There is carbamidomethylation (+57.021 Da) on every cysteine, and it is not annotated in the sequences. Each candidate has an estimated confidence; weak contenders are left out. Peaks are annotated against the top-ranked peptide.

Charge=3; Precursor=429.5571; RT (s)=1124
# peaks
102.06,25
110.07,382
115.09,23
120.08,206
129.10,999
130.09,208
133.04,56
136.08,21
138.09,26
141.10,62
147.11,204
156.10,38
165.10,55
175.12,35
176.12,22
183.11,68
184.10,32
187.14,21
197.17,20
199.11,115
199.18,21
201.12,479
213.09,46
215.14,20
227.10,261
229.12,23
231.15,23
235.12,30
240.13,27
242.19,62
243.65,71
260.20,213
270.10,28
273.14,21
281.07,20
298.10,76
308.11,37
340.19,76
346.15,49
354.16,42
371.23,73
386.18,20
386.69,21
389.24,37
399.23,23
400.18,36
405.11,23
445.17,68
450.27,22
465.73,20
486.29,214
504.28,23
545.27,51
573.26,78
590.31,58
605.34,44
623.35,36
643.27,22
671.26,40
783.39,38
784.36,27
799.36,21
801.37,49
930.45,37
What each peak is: 147.11 (y_1), 260.20 (y_2), 389.24 (y_3), 486.29 (y_4), 243.65 (y_4++), 623.35 (y_5), 783.39 (y_6), 930.45 (y_7), 465.73 (y_7++), 229.12 (b_2), 504.28 (b_4), 801.37 (b_6), 129.10 (y_1-H2O), 130.09 (y_1-NH3), 242.19 (y_2-H2O), 371.23 (y_3-H2O), 605.34 (y_5-H2O), 340.19 (b_3-NH3), 201.12 (a_2), 199.11 (int. PE-CO), 227.10 (int. PE), 235.12 (int. HP), 270.10 (int. CH-CO), 298.10 (int. CH), 308.11 (int. FC), 445.17 (int. FCH), 573.26 (int. KFCH), 102.06 (imm E), 110.07 (imm H), 120.08 (imm F), 133.04 (imm C(cam))
Match: DLKFCHPELK
Probability correct: 0.99
Calculated monoisotopic mass: 1285.6489 Da
Precursor mass error: +0.4 ppm
Matched intensity: 80%
Bonds covered: 8 of 9
From protein: Collagen alpha-1(III) chain (COL3A1, P02461)
Location: 1264-1273
Species: Homo sapiens
Precursor neutral mass: 1285.649 Da
Residues the ladder does not order: D1-L2

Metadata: Species: Homo sapiens. Conditions of this sample: strain: normal human dermal fibroblasts (primary); material: cell culture supernatant (secreted proteins); treatment: untreated control; method: label-free DDA, Q Exactive. Peptides were generated by digestion with trypsin. For these spectra the fragmentation method was HCD.